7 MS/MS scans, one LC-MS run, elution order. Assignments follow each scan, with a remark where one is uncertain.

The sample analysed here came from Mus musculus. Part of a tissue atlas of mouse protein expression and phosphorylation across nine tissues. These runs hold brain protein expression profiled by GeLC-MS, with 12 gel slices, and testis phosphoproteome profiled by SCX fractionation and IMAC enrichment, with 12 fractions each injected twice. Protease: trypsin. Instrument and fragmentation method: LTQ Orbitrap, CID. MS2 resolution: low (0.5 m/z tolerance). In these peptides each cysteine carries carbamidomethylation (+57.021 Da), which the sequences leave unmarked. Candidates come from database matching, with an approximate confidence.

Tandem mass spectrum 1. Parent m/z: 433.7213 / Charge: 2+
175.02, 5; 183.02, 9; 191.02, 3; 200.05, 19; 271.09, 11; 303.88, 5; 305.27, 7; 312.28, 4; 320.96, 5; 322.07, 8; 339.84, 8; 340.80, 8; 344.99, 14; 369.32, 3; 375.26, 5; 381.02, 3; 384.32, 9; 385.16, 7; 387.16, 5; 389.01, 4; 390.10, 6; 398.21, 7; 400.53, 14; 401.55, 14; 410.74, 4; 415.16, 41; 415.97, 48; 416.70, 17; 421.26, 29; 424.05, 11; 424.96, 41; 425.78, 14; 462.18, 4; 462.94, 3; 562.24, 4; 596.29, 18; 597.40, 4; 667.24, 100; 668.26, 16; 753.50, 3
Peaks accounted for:
305.27	y3 +TGK
596.29	y5 +YQ
667.24	y6 +A
398.21	y7^2+ +Q
200.05	b2 +AQ
271.09	b3 +A
562.24	b5 +YQ
183.02	b2-NH3
424.96	p-H2O^2+
597.40	y5 iso1
668.26	y6 iso1
Candidate: AQAYQTGK (confidence 65%); other (confidence 35%)

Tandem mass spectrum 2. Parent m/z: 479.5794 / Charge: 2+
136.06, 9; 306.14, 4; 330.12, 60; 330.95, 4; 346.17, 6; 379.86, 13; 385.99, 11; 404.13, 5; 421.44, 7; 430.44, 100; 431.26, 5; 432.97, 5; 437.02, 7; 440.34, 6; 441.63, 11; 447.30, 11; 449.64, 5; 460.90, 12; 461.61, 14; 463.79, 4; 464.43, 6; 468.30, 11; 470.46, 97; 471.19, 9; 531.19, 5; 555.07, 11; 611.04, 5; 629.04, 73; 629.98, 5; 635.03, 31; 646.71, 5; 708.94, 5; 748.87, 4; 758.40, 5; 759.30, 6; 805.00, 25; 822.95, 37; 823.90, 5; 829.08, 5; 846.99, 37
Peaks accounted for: nothing assigned
Candidate: no peptide assigned

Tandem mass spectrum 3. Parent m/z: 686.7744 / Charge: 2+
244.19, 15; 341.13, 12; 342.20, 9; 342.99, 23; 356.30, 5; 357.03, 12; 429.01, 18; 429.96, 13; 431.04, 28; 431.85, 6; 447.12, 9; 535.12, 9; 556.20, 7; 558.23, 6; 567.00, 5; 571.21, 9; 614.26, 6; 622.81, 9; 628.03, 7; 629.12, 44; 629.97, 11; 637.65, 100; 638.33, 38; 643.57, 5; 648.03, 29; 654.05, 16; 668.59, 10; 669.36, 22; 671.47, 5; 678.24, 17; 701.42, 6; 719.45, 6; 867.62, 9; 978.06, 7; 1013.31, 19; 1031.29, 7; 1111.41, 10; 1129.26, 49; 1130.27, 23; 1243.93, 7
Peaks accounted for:
244.19	y2 +PK
643.57	y6
867.62	y8 +GS[Phospho]
1111.41	y10 +DE
1129.26	b10
357.03	y7-H3PO4^2+
1013.31	y10-H3PO4
719.45	b7-H3PO4
1031.29	b10-H3PO4
535.12	a5
637.65	p-H3PO4^2+
1130.27	b10 iso1
Candidate: TCDEGS[Phospho]SPSKPK (confidence 50%); TCDEGSS[Phospho]PSKPK (confidence 35%); TCDEGSSPS[Phospho]KPK (confidence 15%)
The peaks do not settle the modification site.

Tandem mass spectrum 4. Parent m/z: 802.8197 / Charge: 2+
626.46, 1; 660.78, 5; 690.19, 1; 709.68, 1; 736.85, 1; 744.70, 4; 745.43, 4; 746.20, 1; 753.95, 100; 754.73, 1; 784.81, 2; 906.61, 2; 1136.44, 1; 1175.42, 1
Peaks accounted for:
660.78	y12-H3PO4^2+
1175.42	b11-H3PO4
753.95	p-H3PO4^2+
Candidate: SVS[Phospho]DDDSEETQKGK (confidence 85%); other (confidence 15%)
Theoretical neutral mass: 1603.6251 Da; Bond coverage: 0 of 13

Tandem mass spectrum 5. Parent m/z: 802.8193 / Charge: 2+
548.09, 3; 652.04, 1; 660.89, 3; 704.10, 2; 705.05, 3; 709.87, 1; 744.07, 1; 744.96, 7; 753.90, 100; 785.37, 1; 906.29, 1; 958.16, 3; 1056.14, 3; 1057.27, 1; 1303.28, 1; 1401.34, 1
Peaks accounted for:
660.89	y12-H3PO4^2+
753.90	p-H3PO4^2+
Candidate: SVS[Phospho]DDDSEETQKGK (confidence 45%); SVSDDDS[Phospho]EETQKGK (confidence 5%); SVSDDDSEET[Phospho]QKGK (confidence 5%); other (confidence 45%)
The peaks do not settle the modification site.

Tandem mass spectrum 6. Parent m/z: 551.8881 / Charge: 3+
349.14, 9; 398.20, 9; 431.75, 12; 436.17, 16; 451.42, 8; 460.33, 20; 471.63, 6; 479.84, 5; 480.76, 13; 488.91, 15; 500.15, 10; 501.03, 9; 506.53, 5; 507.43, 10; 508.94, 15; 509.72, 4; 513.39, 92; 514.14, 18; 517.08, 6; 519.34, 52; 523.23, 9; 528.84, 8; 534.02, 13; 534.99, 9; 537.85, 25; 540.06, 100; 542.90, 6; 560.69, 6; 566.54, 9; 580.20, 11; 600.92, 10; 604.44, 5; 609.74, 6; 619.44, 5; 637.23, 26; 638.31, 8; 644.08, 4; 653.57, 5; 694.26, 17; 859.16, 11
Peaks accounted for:
349.14	y3 +SSR
436.17	y4 +S
523.23	y5 +S
580.20	y6 +G
637.23	y7 +G
694.26	y8 +G
398.20	y9^2+ +T
514.14	y14^3+
859.16	b7
480.76	b8^2+ +T
537.85	b10^2+ +GG
609.74	b12^2+ +GS
431.75	b8-H3PO4^2+
471.63	b8-H2O^2+
460.33	b9-H3PO4^2+
488.91	b10-H3PO4^2+
528.84	b10-H2O^2+
517.08	b11-H3PO4^2+
560.69	b12-H3PO4^2+
604.44	b13-H3PO4^2+
519.34	p-H3PO4^3+
638.31	y7 iso1
Candidate: GGS[Phospho]REYETGGGSSSSR (confidence 85%); other (confidence 15%)
Theoretical neutral mass: 1652.6428 Da; Bond coverage: 8 of 15

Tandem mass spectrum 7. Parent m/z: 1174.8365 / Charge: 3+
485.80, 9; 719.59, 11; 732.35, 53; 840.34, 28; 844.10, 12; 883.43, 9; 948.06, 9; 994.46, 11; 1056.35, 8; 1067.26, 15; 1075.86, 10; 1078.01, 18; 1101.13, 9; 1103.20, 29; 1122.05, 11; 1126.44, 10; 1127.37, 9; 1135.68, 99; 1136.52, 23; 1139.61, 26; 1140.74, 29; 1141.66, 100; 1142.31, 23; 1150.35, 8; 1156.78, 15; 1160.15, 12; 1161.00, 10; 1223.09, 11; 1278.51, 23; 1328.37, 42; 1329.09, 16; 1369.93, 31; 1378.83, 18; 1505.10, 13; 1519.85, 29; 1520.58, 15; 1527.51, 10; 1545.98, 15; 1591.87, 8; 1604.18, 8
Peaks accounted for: nothing assigned
Candidate: none found